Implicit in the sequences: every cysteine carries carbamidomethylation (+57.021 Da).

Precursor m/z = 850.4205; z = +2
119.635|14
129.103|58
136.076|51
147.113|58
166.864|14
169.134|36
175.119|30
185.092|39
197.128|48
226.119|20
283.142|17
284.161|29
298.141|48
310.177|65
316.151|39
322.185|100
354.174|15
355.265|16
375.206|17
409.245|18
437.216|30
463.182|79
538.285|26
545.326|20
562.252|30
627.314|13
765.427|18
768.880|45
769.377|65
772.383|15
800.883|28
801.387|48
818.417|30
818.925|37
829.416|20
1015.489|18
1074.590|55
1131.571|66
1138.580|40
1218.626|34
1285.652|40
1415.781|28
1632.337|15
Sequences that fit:
1. VPSYDPLKM[Oxidation]DEVYK (0.90)
Theoretical neutral mass: 1698.8175 Da
Precursor error: +5.3 ppm
Intensity explained: 57%
Bond coverage: 10 of 13
Taxon: Homo sapiens
Order taken from the database: P6-L7, K8-D10
Assigned peaks: 463.182 PSYD internal, 769.377 y13-CH4SO++ M+1, 310.177 y2, 129.103 y1-H2O, 147.113 y1, 1074.590 y9-CH4SO, 136.076 imm Y, 197.128 b2, 801.387 y13++ M+1, 768.880 y13-CH4SO++, 1138.580 y9, 818.925 precursor-CH4SO++ M+1, 169.134 a2, 562.252 b5, 818.417 precursor-CH4SO++, 284.161 b3, 800.883 y13++, 538.285 y4, 409.245 y3, 772.383 b7, 627.314 y10++

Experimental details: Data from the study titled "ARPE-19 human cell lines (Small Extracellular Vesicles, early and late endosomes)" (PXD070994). The biological source of the sample is Homo sapiens. Sample details: strain: ARPE-19; material: small extracellular vesicles. The peptides result from digestion with trypsin. Instrument of acquisition: Q Exactive HF.